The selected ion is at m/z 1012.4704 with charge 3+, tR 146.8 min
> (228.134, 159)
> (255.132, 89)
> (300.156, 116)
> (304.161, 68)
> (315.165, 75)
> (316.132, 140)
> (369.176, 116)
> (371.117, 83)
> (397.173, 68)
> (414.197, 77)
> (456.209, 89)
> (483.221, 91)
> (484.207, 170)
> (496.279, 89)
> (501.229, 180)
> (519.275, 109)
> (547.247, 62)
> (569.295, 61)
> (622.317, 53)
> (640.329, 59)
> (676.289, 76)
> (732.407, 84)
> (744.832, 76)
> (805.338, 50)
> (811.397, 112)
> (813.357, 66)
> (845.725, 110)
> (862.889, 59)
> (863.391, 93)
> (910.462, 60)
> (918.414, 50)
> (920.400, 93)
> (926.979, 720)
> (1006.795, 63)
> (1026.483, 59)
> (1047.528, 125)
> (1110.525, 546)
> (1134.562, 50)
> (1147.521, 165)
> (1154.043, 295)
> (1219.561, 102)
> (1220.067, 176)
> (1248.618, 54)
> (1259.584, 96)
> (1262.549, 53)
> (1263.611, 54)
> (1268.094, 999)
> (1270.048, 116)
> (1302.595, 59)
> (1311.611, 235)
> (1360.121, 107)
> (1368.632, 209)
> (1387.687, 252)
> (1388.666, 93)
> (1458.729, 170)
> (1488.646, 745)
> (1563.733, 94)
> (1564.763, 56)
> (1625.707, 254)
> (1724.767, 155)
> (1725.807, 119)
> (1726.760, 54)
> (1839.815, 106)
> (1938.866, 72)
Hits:
1. N[+0.9840]AINSPMSPALVDVHPEDTQLEENEER (confidence 98%)
Calculated mass: 3034.3826 Da; Error: +2.2 ppm; Cleavages seen: 19 of 26; Taxon: Homo sapiens; Residues the ladder does not order: N1-I3, P9-A10, P16-E17, T19-Q20, N24-E25, E26-R27
Assigned peaks: 228.134 (int IN), 300.156 (b3), 304.161 (y2), 315.165 (int INS), 316.132 (int SPM), 397.173 (b4-NH3), 414.197 (b4), 483.221 (b5-H2O), 484.207 (b5-NH3), 496.279 (int PALVD), 501.229 (b5), 547.247 (y4), 676.289 (y5), 744.832 (y12++), 805.338 (y6), 813.357 (y13++), 862.889 (y14++), 863.391 (y14++ isotope), 918.414 (y7), 920.400 (y15++), 1006.795 (precursor-NH3+++), 1026.483 (y17++), 1110.525 (y19++), 1147.521 (y9), 1154.043 (y20++), 1219.561 (y21++), 1220.067 (y21++ isotope), 1259.584 (y22-NH3++), 1262.549 (y10), 1268.094 (y22++), 1302.595 (y23-H2O++), 1311.611 (b13), 1360.121 (y24-NH3++), 1368.632 (y24++), 1488.646 (y12), 1625.707 (y13), 1724.767 (y14), 1839.815 (y15), 1938.866 (y16)

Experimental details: Species sampled: Homo sapiens. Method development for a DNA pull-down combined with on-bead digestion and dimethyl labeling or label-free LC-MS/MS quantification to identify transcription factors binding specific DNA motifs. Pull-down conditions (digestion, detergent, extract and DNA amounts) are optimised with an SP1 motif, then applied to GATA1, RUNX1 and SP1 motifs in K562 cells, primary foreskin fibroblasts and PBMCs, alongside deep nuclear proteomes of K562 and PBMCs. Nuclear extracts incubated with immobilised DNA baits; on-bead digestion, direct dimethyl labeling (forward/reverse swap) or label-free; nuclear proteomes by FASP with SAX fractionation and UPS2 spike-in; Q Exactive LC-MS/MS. Recorded for this sample: material: peripheral blood mononuclear cell nuclear extract; treatment: none (nuclear proteome); extract: nuclear extract, FASP digest; method: label-free, SAX fractionation; fraction: SAX pH 3. Enzyme used for proteolysis: trypsin. The data were collected using HCD fragmentation.